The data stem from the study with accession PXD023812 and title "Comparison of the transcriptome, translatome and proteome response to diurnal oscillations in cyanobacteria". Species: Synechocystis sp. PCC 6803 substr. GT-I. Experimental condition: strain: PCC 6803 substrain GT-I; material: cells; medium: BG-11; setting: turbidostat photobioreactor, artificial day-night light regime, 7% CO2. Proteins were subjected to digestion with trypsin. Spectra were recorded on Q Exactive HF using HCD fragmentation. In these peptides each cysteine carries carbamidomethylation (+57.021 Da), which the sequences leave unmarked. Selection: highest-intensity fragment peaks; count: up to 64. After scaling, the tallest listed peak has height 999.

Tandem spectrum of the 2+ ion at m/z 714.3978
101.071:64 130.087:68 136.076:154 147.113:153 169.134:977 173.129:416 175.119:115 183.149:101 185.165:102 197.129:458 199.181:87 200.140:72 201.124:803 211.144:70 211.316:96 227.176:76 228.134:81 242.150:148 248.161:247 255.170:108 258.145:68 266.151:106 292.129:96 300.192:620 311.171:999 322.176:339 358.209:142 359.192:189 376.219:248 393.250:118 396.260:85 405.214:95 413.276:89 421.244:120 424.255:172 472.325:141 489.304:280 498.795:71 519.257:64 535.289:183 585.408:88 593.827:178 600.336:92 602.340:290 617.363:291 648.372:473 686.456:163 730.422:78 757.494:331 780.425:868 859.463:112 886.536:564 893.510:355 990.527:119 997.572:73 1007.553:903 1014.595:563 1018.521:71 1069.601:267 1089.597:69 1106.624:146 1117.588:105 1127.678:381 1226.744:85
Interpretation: [Gln->pyro-Glu]-QLPVNLYQIQTK
Estimated confidence: very strong, 99%
Elemental formula: C66H106N16O19 | Calculated monoisotopic mass: 1426.7820 Da | Mass error: -0.7 ppm | Bonds covered: 10 of 11 | From protein: Proline--tRNA ligase (proS, P73942) | Protein positions: 130-141 | Order taken from the database: Q1-L2
Peak annotations: 147.113 [y1] | 248.161 [y2] | 376.219 [y3] | 489.304 [y4] | 617.363 [y5] | 780.425 [y6] | 893.510 [y7] | 1007.553 [y8] | 1106.624 [y9] | 602.340 [y10++] | 322.176 [b3] | 421.244 [b4] | 535.289 [b5] | 648.372 [b6] | 130.087 [y1-NH3] | 358.209 [y3-H2O] | 359.192 [y3-NH3] | 600.336 [y5-NH3] | 990.527 [y8-NH3] | 1089.597 [y9-NH3] | 593.827 [y10-NH3++] | 197.129 [a2] | 393.250 [a4] | 183.149 [int(LP-CO)] | 200.140 [int(NL-CO)] | 211.144 [int(LP)] | 228.134 [int(NL)] | 242.150 [int(QI)] | 292.129 [int(YQ)] | 311.171 [int(PVN)] | 405.214 [int(LYQ)] | 424.255 [int(LPVN)] | 519.257 [int(NLYQ)] | 101.071 [immonium Q] | 136.076 [immonium Y]
Likely also present: SLVLQEATLALLR, 2+, precursor 713.93. Ions: 175.119 [y1] | 201.124 [b2] | 300.192 [b3] | 413.276 [b4] | 472.325 [y4] | 585.408 [y5] | 686.456 [y6] | 757.494 [y7] | 886.536 [y8] | 1014.595 [y9] | 1127.678 [y10] | 1226.744 [y11]